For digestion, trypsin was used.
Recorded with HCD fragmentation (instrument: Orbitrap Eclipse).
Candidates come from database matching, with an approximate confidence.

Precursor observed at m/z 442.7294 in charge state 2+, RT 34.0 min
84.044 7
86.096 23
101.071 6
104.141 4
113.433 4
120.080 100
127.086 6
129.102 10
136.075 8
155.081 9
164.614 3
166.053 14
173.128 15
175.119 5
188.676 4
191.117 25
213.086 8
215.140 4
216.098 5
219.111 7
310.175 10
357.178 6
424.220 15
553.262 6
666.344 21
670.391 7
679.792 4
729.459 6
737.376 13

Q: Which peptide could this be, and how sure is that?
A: FALENYK
Probability correct: 0.99
Also possible: -

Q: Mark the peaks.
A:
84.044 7 immonium E-H2O
86.096 23 immonium L/I
101.071 6 unassigned
104.141 4 unassigned
113.433 4 unassigned
120.080 100 immonium F
127.086 6 unassigned
129.102 10 y1-H2O
136.075 8 immonium Y
155.081 9 unassigned
164.614 3 unassigned
166.053 14 unassigned
173.128 15 unassigned
175.119 5 unassigned
188.676 4 unassigned
191.117 25 a2
213.086 8 unassigned
215.140 4 unassigned
216.098 5 unassigned
219.111 7 b2
310.175 10 y2
357.178 6 internal LEN
424.220 15 y3
553.262 6 y4
666.344 21 y5
670.391 7 unassigned
679.792 4 unassigned
729.459 6 unassigned
737.376 13 y6

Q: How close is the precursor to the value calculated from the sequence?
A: The computed m/z is 442.7293; the error is therefore +0.3 ppm.